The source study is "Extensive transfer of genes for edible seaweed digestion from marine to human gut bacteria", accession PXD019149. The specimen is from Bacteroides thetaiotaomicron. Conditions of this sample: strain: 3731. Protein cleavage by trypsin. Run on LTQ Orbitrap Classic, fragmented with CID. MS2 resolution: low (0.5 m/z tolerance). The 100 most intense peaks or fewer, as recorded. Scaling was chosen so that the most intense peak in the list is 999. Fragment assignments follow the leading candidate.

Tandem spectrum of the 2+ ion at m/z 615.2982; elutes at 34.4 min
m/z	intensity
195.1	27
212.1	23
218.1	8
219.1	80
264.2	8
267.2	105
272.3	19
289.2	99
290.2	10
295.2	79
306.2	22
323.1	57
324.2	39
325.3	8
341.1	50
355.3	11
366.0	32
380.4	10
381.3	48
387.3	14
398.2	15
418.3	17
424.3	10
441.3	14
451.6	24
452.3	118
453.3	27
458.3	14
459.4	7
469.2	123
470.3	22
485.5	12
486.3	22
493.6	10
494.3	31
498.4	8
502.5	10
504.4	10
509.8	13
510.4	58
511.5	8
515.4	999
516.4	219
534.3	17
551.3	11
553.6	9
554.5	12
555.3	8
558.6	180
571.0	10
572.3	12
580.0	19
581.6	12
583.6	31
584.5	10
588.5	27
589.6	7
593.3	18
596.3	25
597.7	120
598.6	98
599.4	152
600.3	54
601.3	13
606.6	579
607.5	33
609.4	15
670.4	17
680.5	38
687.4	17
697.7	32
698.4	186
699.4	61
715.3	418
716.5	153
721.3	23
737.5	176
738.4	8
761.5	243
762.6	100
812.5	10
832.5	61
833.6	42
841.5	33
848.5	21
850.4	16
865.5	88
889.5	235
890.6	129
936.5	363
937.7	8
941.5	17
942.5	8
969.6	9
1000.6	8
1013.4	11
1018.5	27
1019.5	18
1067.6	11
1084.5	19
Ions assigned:
y2: 289.2
y4: 515.4
y6: 761.5
y7: 832.5
y8: 889.5
y9: 1018.5
y10 2+: 558.6
b2: 212.1
b3: 341.1
b5: 469.2
b7: 715.3
y5-H2O: 596.3
b2-NH3: 195.1
b3-H2O: 323.1
b5-NH3: 452.3
b6-NH3: 599.4
b7-NH3: 698.4
precursor-H2O 2+: 606.6
b5-NH3 isotope: 453.3
b5 isotope: 470.3
y4 isotope: 516.4
b6-NH3 isotope: 600.3
b7-NH3 isotope: 699.4
b7 isotope: 716.5
y6 isotope: 762.6
y7 isotope: 833.6
y8 isotope: 890.6
y9 isotope: 1019.5
Top candidate: NPEGAFVPENR - 0.99
Molecular formula: C53H80N16O18
Calculated monoisotopic mass: 1228.5836 Da
Precursor error: -1.5 ppm
Share of listed intensity explained: 67%
Bond coverage: 7 of 10
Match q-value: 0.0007